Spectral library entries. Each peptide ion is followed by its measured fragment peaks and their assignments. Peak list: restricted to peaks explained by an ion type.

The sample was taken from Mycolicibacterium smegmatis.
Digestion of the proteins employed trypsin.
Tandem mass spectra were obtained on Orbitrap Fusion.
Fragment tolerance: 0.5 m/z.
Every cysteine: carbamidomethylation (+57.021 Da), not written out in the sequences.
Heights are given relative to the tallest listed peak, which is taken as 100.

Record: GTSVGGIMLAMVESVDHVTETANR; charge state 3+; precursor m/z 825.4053
131.1	15	a2
141.1	26	b2-H2O
157.1	16	y1-H2O
159.1	61	b2
175.2	43	y1
228.1	100	b3-H2O
327.2	38	b4-H2O
461.2	30	y4
573.3	20	y5-NH3
590.4	25	y5
691.4	68	y6
794.6	78	y14 2+
886.8	54	y16 2+
927.5	60	y8
952.2	79	y17 2+
1008.7	19	y18 2+
1042.4	60	y9
1043.5	35	y9 iso1
1065.7	62	y20 2+
1141.8	22	b23-H2O 2+ or y10
1228.7	47	y11
1229.6	24	y11 iso1
1357.7	66	y12
1358.7	29	y12 iso1
Confidence: 99%

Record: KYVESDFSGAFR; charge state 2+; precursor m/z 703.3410
120.2	14	imm F
136.1	35	imm Y
175.1	85	y1
304.2	27	y2-H2O
363.2	20	a3
391.2	37	b3
684.4	55	y6
694.6	23	parent-H2O 2+
799.4	23	y7
886.5	70	y8
887.5	20	y8 iso1
997.5	19	y9-H2O
1015.5	92	y9
1016.4	26	y9 iso1
1114.5	100	y10
1115.5	33	y10 iso1
1277.6	60	y11
1278.6	32	y11 iso1
Confidence: 99%

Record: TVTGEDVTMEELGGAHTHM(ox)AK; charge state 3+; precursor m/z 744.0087
173.2	100	a2
201.1	23	b2
302.1	10	b3
365.1	3	y3
502.2	8	y4
503.3	3	y4 iso1
519.8	3	y10 2+
740.4	4	y6
765.0	8	y14 2+
868.4	3	y8
925.5	13	y9
926.5	7	y9 iso1
1038.6	4	y10
1167.6	3	y11
1168.5	2	y11 iso1
1296.6	4	y12
1297.7	2	y12 iso1
Confidence: 99%

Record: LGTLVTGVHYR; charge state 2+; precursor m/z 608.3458
136.1	6	imm Y
143.1	5	a2
157.2	7	y1-H2O
175.1	22	y1
254.1	32	b3-H2O
272.3	46	b3
338.2	13	y2
366.9	19	y6 2+
416.4	10	y7 2+
466.2	11	b5-H2O
475.2	16	y3
631.3	34	y5
632.3	9	y5 iso1
732.5	100	y6
733.4	28	y6 iso1
814.4	12	y7-NH3
815.4	5	y7-NH3 iso1
831.5	74	y7
832.5	39	y7 iso1
944.5	17	y8
945.4	5	y8 iso1
1102.6	16	y10
1103.6	6	y10 iso1
Confidence: 99%